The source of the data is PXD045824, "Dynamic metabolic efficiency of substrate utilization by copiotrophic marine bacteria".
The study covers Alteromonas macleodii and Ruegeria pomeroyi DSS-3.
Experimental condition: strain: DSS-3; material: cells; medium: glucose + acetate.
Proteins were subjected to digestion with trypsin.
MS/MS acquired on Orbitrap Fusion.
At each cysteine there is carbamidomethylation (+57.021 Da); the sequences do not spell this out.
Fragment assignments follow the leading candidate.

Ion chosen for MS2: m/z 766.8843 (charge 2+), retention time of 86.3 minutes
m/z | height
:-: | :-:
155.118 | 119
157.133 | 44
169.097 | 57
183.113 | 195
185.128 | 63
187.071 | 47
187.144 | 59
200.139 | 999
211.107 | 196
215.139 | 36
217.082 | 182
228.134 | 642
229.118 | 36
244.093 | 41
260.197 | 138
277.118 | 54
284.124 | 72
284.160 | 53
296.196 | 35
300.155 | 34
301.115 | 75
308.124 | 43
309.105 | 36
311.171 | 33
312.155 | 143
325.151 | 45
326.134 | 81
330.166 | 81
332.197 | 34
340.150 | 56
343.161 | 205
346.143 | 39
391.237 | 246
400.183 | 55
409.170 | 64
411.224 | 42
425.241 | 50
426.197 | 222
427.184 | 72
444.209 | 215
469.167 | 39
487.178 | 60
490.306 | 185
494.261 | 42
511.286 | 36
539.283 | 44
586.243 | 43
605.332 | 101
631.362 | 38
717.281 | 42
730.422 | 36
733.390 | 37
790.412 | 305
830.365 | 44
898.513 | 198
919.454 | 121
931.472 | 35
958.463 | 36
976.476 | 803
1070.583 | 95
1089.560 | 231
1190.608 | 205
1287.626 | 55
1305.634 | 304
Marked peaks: y2 at 260.197, y3 at 391.237, y4 at 490.306, y5 at 605.332, y6 at 733.390, y7 at 790.412, y8 at 919.454, y9 at 976.476, y10 at 1089.560, y11 at 1190.608, y12 at 1305.634, b2 at 228.134, b3 at 343.161, b4 at 444.209, y9-H2O at 958.463, y12-H2O at 1287.626, b2-NH3 at 211.107, b3-H2O at 325.151, b3-NH3 at 326.134, b4-H2O at 426.197, b4-NH3 at 427.184, b5-H2O at 539.283, a2 at 200.139, int GE at 187.071, int TL-CO at 187.144, int TL at 215.139, int DT at 217.082, int LD at 229.118, int QD at 244.093, int LGE at 300.155, int GQD at 301.115, int LDT-H2O at 312.155, int LDT at 330.166, int DVM at 346.143, int GQDV at 400.183
Peptide: NLDTLGEGQDVMLK
Match confidence: secure, 99%
Alternative assignments: none
Monoisotopic mass: 1531.7552 Da
Explained intensity: 78%
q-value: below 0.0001
Protein match: fructose-bisphosphate aldolase (fda, Q5LS70)
Location: 199-212
Precursor neutral mass: 1531.754 Da